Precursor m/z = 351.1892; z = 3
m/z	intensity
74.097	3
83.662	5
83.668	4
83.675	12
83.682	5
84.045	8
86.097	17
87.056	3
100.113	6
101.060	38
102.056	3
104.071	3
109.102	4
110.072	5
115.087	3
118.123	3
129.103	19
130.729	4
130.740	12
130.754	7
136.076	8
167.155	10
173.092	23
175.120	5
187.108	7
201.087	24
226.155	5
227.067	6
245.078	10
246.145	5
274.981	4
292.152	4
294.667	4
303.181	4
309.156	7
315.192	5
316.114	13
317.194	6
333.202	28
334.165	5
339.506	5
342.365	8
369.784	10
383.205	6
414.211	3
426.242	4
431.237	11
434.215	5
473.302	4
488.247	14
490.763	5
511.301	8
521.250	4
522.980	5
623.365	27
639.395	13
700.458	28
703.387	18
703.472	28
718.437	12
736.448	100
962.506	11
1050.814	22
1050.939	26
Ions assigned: 84.045 imm. E-H2O, 86.097 imm. L/I, 87.056 imm. N, 102.056 imm. E, 110.072 imm. H, 173.092 a2, 201.087 b2, 246.145 y2, 316.114 b3, 383.205 y3, 426.242 y7 2+, 490.763 y8 2+, 511.301 y4, 639.395 y5, 736.448 y6, 962.506 y8-H2O
Proposed peptide: AEDPKKHNL
Reliability: 0.99
Next best: none in contention
Mods: none; Chemical formula: C45H74N14O15; Theoretical neutral mass: 1050.5458 Da; Protein match: Regulator of telomere elongation helicase 1 (RTEL1, Q9NZ71); Position in protein: 940-948; Organism: Homo sapiens; Precursor neutral mass: 1050.546 Da; Order not fixed by the main ion series: N8-L9

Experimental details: The sample originates from Homo sapiens. Sample details: material: xenograft tumor from NSG mouse; clinical group: acute myeloid leukemia; extract: MHC class I peptides. There was no protease digestion in this experiment. Which instrument? Q Exactive HF.